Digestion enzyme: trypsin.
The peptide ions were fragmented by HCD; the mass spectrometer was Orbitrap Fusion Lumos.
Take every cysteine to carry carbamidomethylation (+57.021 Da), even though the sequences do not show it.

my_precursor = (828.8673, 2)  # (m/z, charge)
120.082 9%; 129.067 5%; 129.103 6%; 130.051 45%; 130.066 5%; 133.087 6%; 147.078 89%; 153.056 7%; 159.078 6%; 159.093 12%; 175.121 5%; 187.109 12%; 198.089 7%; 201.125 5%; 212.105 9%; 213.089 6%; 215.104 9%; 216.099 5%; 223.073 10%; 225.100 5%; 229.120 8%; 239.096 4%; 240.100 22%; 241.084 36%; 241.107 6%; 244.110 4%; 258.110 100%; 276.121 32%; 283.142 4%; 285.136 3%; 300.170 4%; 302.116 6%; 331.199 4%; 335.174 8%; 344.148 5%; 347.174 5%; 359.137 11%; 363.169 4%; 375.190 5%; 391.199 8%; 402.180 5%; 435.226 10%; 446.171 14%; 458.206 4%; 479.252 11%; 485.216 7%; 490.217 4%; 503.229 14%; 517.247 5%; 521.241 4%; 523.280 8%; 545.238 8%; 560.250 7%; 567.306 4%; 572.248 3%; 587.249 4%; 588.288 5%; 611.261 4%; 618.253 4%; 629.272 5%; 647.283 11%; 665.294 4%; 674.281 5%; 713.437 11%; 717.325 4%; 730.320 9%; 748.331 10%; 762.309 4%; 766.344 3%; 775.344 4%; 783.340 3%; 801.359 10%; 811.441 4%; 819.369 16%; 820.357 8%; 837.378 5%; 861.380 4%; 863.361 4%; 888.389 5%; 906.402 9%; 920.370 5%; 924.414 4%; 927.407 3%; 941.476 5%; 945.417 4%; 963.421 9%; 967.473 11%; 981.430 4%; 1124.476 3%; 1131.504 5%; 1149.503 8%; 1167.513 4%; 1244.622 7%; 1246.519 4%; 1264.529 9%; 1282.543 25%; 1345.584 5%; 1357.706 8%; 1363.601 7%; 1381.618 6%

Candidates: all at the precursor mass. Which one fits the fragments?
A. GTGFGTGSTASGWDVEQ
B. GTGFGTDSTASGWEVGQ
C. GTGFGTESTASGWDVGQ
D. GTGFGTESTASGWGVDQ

Answer: A, GTGFGTGSTASGWDVEQ.

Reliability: near certain
Fragment assignments:
120.082,F immonium
129.067,y1-H2O
130.051,y1-NH3
147.078,y1
159.078,b2
159.093,W immonium
187.109,internal-DV-CO
198.089,b3-H2O
201.125,internal-VE-CO
215.104,internal-DV
216.099,b3
229.120,internal-VE
244.110,internal-GW
258.110,y2-H2O
276.121,y2
302.116,internal-WD
335.174,a4
344.148,internal-DVE
359.137,internal-GWD
363.169,b4
375.190,y3
402.180,b5-H2O
446.171,internal-SGWD
458.206,internal-GWDV
490.217,y4
503.229,b6-H2O
521.241,b6
560.250,b7-H2O
647.283,b8-H2O
665.294,b8
748.331,b9-H2O
766.344,b9
819.369,b10-H2O
820.357,y7
837.378,b10
906.402,b11-H2O
924.414,b11
963.421,b12-H2O
981.430,b12
1149.503,b13-H2O
1167.513,b13
1264.529,b14-H2O
1282.543,b14
1363.601,b15-H2O
1381.618,b15